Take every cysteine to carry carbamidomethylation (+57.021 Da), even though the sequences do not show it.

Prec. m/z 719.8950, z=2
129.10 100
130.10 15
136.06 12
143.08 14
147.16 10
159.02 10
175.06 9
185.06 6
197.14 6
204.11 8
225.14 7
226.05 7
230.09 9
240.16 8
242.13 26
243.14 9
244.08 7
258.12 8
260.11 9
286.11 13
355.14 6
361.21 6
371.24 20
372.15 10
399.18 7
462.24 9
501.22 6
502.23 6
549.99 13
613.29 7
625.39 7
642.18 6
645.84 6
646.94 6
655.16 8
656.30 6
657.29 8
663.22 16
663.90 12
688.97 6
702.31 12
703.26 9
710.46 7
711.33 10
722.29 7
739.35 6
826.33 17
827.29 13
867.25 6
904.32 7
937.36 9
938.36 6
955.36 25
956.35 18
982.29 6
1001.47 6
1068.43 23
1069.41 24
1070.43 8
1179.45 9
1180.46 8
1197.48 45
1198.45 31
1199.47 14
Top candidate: LKEIESNYTTLK
Posterior probability: 0.99
Monoisotopic mass: 1437.7715 Da | Mass error: +2.7 ppm | Backbone bonds with an ion: 11 of 11 | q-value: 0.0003 | Source protein: Uncharacterized protein (A0A913XQA7) | Residues: 955-966 | Protein's organism: Exaiptasia diaphana | Residues the ladder does not order: none
Peak labels: 129.10 -> y1-H2O+ | 136.06 -> immonium Y | 147.16 -> y1+ | 225.14 -> b2-NH3+ | 242.13 -> b2+ | 260.11 -> y2+ | 361.21 -> y3+ | 371.24 -> b3+ | 462.24 -> y4+ | 613.29 -> b5+ | 625.39 -> y5+ | 663.22 -> y11++ | 722.29 -> y6-NH3+ | 739.35 -> y6+ | 826.33 -> y7+ | 937.36 -> y8-H2O+ | 955.36 -> y8+ | 956.35 -> y8+ isotope | 1068.43 -> y9+ | 1179.45 -> b10+ | 1197.48 -> y10+ | 1198.45 -> y10+ isotope

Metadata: The material is from Exaiptasia diaphana. Experimental condition: material: host tissue fraction (symbionts removed). The digest was prepared with trypsin. MS/MS on Orbitrap Fusion Lumos, fragmentation by HCD. The fragment scans are low resolution (about ±0.5 m/z).